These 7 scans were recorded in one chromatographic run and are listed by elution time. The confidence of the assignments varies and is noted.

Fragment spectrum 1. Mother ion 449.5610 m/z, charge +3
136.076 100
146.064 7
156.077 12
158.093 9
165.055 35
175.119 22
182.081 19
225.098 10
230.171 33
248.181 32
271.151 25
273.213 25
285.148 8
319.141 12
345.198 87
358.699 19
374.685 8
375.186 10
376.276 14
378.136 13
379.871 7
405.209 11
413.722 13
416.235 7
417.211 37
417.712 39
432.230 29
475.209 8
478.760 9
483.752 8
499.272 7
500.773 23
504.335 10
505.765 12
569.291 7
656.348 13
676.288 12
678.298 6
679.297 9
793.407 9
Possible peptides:
#1 [+229.1629]-DSHTRTTHY	near certain, 99%
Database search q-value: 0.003
Organism: Mus musculus
Specificity: one end was not made by the enzyme
Residues whose order the peaks leave open: T4-R5
Marked peaks:
136.076: Imm-Y
182.081: y1
230.171: whole tag
285.148: b3(2+)
319.141: y2
345.198: b1
405.209: b5-NH3(2+)
413.722: b5(2+)
432.230: b2
505.765: b7-H2O(2+)
569.291: b3

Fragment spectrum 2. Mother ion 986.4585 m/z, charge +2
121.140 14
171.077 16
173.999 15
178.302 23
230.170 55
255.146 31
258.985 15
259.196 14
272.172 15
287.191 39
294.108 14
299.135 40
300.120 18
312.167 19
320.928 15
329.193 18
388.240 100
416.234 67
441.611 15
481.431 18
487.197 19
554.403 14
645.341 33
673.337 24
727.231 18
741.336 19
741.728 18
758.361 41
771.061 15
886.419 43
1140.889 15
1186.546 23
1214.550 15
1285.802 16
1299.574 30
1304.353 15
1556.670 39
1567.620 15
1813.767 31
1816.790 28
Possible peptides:
#1 [+229.1629]-GEP[+15.9949]GSP[+15.9949]GENGAP[+15.9949]GQMGPR	long shot, 35%
#2 another sequence or form	likely, 65%
Marked peaks:
171.077: int. P[+15.9949]G
230.170: whole tag
255.146: y2-NH3
259.196: a1
272.172: y2
287.191: b1
299.135: int. P[+15.9949]GQ
300.120: int. EP[+15.9949]G
312.167: y3-NH3
329.193: y3
388.240: a2
416.234: b2
487.197: int. P[+15.9949]GQMG
645.341: a5
673.337: b5
741.336: y7-NH3
758.361: y7
886.419: y9
1186.546: a11
1214.550: b11
1299.574: y13
1556.670: y16

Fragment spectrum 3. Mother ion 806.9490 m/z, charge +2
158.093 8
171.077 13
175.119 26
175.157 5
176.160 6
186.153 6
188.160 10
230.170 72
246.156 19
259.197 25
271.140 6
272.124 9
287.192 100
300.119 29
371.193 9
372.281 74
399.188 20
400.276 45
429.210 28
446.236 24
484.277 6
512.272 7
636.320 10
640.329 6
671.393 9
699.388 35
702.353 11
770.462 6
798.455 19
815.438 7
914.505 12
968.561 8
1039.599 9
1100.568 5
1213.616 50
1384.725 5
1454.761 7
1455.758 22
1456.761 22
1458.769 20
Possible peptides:
#1 [+229.1629]-GIP[+15.9949]GEVLGAQP[+15.9949]GTR	likely, 75%
#2 another sequence or form	long shot, 25%
Marked peaks:
158.093: y1-NH3
171.077: int. P[+15.9949]G
175.119: y1
230.170: whole tag
259.197: a1
272.124: int. P[+15.9949]GT
287.192: b1
300.119: int. P[+15.9949]GE
372.281: a2
399.188: int. P[+15.9949]GEV
400.276: b2
429.210: y4-NH3
446.236: y4
512.272: int. P[+15.9949]GEVL
671.393: a5
699.388: b5
702.353: y7
770.462: a6
798.455: b6
815.438: y8
914.505: y9
968.561: b8
1039.599: b9
1100.568: y11
1213.616: y12

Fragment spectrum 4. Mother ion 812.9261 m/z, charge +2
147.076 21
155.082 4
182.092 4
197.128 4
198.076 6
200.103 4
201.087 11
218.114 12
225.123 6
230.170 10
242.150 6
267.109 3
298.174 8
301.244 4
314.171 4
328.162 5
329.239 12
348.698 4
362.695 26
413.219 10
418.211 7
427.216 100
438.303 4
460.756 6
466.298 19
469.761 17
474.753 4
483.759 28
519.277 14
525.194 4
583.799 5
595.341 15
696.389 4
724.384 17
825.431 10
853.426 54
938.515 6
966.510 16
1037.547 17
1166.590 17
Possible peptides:
#1 [+229.1629]-VHEEEIAELQAQ	near certain, 99%
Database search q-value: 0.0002
Organism: Mus musculus
Specificity: one end was not made by the enzyme
Residues whose order the peaks leave open: L9-Q10
Marked peaks:
147.076: y1
200.103: y2-H2O
201.087: y2-NH3
218.114: y2
230.170: whole tag
242.150: int. LQ
267.109: int. HE
301.244: a1
314.171: int. EIA
328.162: y3-H2O
329.239: b1
438.303: a2
466.298: b2
474.753: b6-H2O(2+)
483.759: b6(2+)
519.277: b7(2+)
525.194: int. HEEE
583.799: b8(2+)
595.341: b3
696.389: a4
724.384: b4
825.431: a5
853.426: b5
938.515: a6
966.510: b6
1037.547: b7
1166.590: b8

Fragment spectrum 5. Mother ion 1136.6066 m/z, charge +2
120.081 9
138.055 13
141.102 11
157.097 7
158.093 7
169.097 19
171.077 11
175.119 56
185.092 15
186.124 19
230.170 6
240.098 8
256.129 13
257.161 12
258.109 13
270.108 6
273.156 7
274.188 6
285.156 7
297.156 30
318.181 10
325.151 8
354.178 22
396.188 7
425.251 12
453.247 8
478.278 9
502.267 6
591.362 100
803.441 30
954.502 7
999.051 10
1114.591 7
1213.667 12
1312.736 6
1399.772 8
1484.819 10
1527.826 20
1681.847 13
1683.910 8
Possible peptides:
#1 TSSPAQGVGASVSALRPDLGFVR	very likely, 90%
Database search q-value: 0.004
Organism: Mus musculus
Residues whose order the peaks leave open: T1-S3, P4-R16, P17-D18, G20-F21
Marked peaks:
120.081: Imm-F
141.102: int. PA-CO
157.097: int. GV
158.093: y1-NH3
169.097: int. PA
171.077: b2-H2O
175.119: y1
185.092: int. SP
256.129: int. SPA
257.161: y2-NH3
258.109: b3-H2O
274.188: y2
285.156: int. QGV
297.156: int. PAQ
318.181: int. LGF
354.178: int. PAQG
453.247: int. PAQGV
478.278: y4
591.362: y5
803.441: y7
999.051: y20(2+)
1213.667: y11-NH3
1312.736: y12-NH3
1399.772: y13-NH3
1527.826: y15-NH3
1681.847: b18
1683.910: y17-NH3

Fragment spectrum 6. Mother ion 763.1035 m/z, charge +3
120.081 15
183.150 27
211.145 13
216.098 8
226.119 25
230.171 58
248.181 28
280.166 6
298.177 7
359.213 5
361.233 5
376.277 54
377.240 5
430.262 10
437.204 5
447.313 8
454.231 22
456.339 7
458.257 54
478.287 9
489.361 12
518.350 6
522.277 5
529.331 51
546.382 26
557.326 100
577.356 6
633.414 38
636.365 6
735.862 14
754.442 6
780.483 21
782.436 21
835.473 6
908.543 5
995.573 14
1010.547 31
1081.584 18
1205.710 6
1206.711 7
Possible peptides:
#1 [+229.1629]-GGNVPQLDAPISQFSGLK[+229.1629] selected as M+1	near certain, 99%
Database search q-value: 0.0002
Organism: Mus musculus
Residues whose order the peaks leave open: G1-N3, P5-Q6, L7-D8, P10-I11
Marked peaks:
120.081: Imm-F
183.150: int. PI-CO
211.145: int. PI
216.098: int. SQ
226.119: int. PQ
230.171: whole tag
280.166: int. PIS-H2O
298.177: int. PIS
376.277: y1
430.262: a3
454.231: int. PQLD
458.257: b3
489.361: y2
529.331: a4
546.382: y3
557.326: b4
633.414: y4
636.365: b5-H2O
754.442: a6
780.483: y5
782.436: b6
908.543: y6
995.573: y7
1010.547: b8
1081.584: b9
1205.710: y9
1206.711: y9 isotope

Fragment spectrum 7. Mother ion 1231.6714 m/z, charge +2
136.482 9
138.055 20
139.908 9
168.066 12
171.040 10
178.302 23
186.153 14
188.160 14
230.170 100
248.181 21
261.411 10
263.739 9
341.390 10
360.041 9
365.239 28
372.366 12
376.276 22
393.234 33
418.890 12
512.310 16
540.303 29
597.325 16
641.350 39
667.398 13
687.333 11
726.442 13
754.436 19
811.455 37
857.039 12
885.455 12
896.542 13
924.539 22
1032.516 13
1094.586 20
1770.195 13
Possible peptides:
#1 [+229.1629]-YFTLGLPTGSTPLGC[+57.0215]YQK[+229.1629] selected as M+1	near certain, 99%
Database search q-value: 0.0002
Organism: Mus musculus
Residues whose order the peaks leave open: P7-T11, P12-C15, Y16-Q17
Marked peaks:
230.170: whole tag
365.239: a1
376.276: y1
393.234: b1
512.310: a2
540.303: b2
641.350: b3
667.398: y3
726.442: a4
754.436: b4
811.455: b5
896.542: a6
924.539: b6
1094.586: y7

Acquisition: Taxon: Mus musculus. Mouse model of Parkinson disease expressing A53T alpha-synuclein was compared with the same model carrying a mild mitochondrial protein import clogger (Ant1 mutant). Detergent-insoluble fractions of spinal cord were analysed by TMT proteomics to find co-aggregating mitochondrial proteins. The sample: material: spinal cord, Triton X-100 insoluble fraction; extract: 0.5% Triton X-100 insoluble fraction. Enzymatic digestion was performed using trypsin. Tandem mass spectra were obtained on Orbitrap Fusion Lumos.